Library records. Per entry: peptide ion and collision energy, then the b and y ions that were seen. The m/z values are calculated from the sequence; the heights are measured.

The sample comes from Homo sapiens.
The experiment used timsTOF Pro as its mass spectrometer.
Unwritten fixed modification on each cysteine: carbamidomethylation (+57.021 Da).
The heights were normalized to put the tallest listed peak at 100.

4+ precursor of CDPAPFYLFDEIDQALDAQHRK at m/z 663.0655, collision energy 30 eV
276.065	15	b2
440.273	18	y3
541.208	18	b5
639.369	62	y5
688.276	17	b6
754.395	15	y6
769.882	40	y13++
843.416	100	y14++
851.339	17	b7
867.480	82	y7
899.958	22	y15++
938.517	32	y8
964.423	15	b8
1181.602	46	y10

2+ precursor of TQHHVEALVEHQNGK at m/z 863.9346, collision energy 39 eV
367.172	67	b3
446.236	53	y4
504.231	100	b4
583.295	93	y5
603.300	75	b5
712.337	32	y6
732.342	57	b6
803.379	28	b7
811.406	44	y7
916.464	68	b8
995.527	73	y9
1015.532	75	b9
1124.569	49	y10
1144.575	13	b10
1223.638	67	y11

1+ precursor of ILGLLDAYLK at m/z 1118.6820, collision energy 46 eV
284.197	90	b3
423.260	17	y3
494.297	100	y4
609.324	8	y5
625.392	49	b6
722.408	17	y6
859.492	39	b8
972.576	66	b9

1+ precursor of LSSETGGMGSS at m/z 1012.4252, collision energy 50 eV
250.103	25	y3
381.144	25	y4
417.198	24	b4
438.165	43	y5
495.187	100	y6
518.246	27	b5
575.267	63	b6
596.234	41	y7
632.289	30	b7
725.277	42	y8
763.329	99	b8
812.309	34	y9
820.351	34	b9
899.341	7	y10
907.383	25	b10

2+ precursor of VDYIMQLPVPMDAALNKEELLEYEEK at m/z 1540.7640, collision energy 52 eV
405.198	56	y3
491.250	56	b4
568.261	96	y4
622.291	18	b5
750.349	44	b6
863.433	60	b7
1059.554	100	b9

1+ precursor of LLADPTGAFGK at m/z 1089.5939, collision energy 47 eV
479.261	55	y5
580.309	42	y6
677.362	67	y7
739.398	43	b8
863.426	22	y9
886.467	100	b9
943.488	9	b10
976.510	39	y10

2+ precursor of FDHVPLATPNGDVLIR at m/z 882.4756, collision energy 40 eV
400.162	100	b3
401.287	2	y3
499.230	96	b4
500.355	11	y4
672.404	4	y6
709.367	2	b6
780.404	10	b7
881.452	18	b8
883.500	4	y8
978.504	2	b9
984.547	6	y9
1055.584	5	y10
1092.547	4	b10
1265.721	18	y12
1364.790	10	y13
1501.849	9	y14

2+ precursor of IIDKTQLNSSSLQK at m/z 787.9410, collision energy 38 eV
275.171	56	y2
342.202	75	b3
388.255	22	y3
470.297	92	b4
475.287	32	y4
562.320	50	y5
571.345	58	b5
649.352	42	y6
699.404	74	b6
763.394	72	y7
812.488	41	b7
876.479	100	y8
926.531	17	b8
1004.537	40	y9
1013.563	8	b9
1105.585	73	y10
1300.711	30	b12
1348.707	8	y12

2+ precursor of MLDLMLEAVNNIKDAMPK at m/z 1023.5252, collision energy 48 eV
244.166	29	y2
245.132	45	b2
360.159	81	b3
375.206	77	y3
446.243	60	y4
473.243	10	b4
561.270	37	y5
604.283	65	b5
689.365	100	y6
717.367	42	b6
846.410	11	b7
1030.535	23	y9
1200.641	20	y11
1442.767	41	y13

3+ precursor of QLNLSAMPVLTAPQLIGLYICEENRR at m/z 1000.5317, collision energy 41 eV
242.150	26	b2
356.193	76	b3
469.277	88	b4
556.309	53	b5
570.267	27	y8++
574.306	43	y4
627.346	58	b6
758.387	100	b7
768.404	56	y12++
880.959	39	y14++
916.478	39	y15++
954.508	11	b9
967.002	85	y16++
1023.544	47	y17++
1121.604	82	y19++
1187.125	62	y20++
1222.643	12	y21++
1266.159	49	y22++
1322.701	56	y23++
1379.723	52	y24++
1436.265	60	y25++

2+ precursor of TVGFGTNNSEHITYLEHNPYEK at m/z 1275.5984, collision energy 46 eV
536.271	50	y4
650.314	81	y5
787.373	100	y6
1144.502	42	b11
1293.611	38	y10

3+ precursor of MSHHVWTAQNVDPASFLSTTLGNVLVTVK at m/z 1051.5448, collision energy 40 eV
347.229	39	y3
356.139	72	b3
440.200	52	b7++
446.297	42	y4
493.198	48	b4
559.381	12	y5
592.266	57	b5
596.769	41	b10++
646.304	10	b11++
672.909	32	y13++
703.817	48	b12++
772.493	37	y7
778.345	12	b6
787.862	22	b14++
829.514	47	y8
831.378	65	b15++
874.004	43	y17++
879.393	11	b7
904.912	100	b16++
942.598	40	y9
950.430	9	b8
961.454	75	b17++
1004.970	64	b18++
1038.073	9	y20++
1043.646	11	y10
1055.494	61	b19++
1078.489	42	b9
1102.102	23	y21++
1106.018	42	b20++
1144.694	21	y11
1162.560	30	b21++
1191.071	79	b22++
1192.532	27	b10
1231.726	40	y12
1281.184	9	y24++
1297.626	45	b24++
1344.810	38	y13
1354.168	10	b25++
1403.703	9	b26++

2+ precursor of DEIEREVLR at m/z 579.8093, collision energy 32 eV
245.077	58	b2
288.203	57	y2
358.161	71	b3
487.203	45	b4
672.415	94	y5
772.347	77	b6
801.458	100	y6
914.542	59	y7
984.500	21	b8